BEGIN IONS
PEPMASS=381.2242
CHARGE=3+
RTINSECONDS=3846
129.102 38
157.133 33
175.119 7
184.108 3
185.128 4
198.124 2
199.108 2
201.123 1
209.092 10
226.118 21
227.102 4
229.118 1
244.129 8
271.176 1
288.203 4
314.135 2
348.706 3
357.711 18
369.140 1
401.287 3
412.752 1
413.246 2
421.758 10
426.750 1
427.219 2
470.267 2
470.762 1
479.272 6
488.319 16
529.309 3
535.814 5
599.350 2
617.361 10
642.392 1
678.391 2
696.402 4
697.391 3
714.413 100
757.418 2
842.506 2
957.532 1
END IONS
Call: ALDKPESLIR, probability 0.99
Modifications: none | Molecular formula: C50H88N14O16 | Intensity explained: 78%
Peak assignments: 714.413 -> y6; 157.133 -> a2; 357.711 -> y6^2; 488.319 -> y4; 617.361 -> y5; 421.758 -> y7^2; 209.092 -> int PE-H2O; 244.129 -> int DK; 175.119 -> y1; 479.272 -> y8^2; 535.814 -> y9^2; 185.128 -> b2; 227.102 -> int PE; 288.203 -> y2; 696.402 -> y6-H2O; 697.391 -> y6-NH3; 401.287 -> y3; 348.706 -> y6-H2O^2; 199.108 -> int PE-CO; 470.267 -> y8-H2O^2; 413.246 -> y7-NH3^2; 842.506 -> y7; 427.219 -> int PESL; 599.350 -> y5-H2O; 314.135 -> int PES; 201.123 -> int SL; 470.762 -> y8-NH3^2; 271.176 -> y2-NH3; 957.532 -> y8; 412.752 -> y7-H2O^2; 229.118 -> int LD

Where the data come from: Recorded for this sample: material: cell lysate; treatment: vehicle (DMSO); time: 4 h. Protease: trypsin. Analysis was carried out on Orbitrap Fusion.